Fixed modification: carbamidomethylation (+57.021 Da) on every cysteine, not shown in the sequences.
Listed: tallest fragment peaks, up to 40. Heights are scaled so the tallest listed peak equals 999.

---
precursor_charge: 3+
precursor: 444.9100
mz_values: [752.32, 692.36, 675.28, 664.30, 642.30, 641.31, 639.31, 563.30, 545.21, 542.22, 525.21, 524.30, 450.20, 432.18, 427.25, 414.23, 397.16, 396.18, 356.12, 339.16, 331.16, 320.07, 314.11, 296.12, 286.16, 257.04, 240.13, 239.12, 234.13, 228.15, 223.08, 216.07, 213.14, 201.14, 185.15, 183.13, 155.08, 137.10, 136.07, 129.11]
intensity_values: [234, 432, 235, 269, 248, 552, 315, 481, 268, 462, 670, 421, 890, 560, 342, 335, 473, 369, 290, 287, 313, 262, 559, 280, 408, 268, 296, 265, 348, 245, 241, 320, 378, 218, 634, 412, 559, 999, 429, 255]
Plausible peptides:
* K(+8)PDTIEVQQMK(+8): 99%
Elemental formula: C44[13C]12H97N11[15N]4O19S | Cleavages seen: 8 of 10 | Measured neutral mass: 1331.708 Da
Fragment ions: 137.10 (y1-H2O); 155.08 (y1); 234.13 (b2); 286.16 (y2); 331.16 (b3-H2O); 396.18 (b7^2 or y3-H2O); 414.23 (y3); 432.18 (b4-H2O); 450.20 (b4); 524.30 (b9^2); 542.22 (y4); 563.30 (b5); 641.31 (y5); 642.30 (y5 M+1); 675.28 (b6-NH3); 692.36 (b6); 752.32 (y6-H2O)

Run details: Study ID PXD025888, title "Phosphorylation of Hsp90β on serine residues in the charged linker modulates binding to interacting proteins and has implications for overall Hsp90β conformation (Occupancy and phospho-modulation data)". The sample material stems from Homo sapiens. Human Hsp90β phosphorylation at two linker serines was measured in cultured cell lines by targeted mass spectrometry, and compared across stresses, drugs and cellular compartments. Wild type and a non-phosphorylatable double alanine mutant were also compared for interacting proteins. The spectra were recorded on Orbitrap Fusion. The fragment scans are low resolution (about ±0.5 m/z).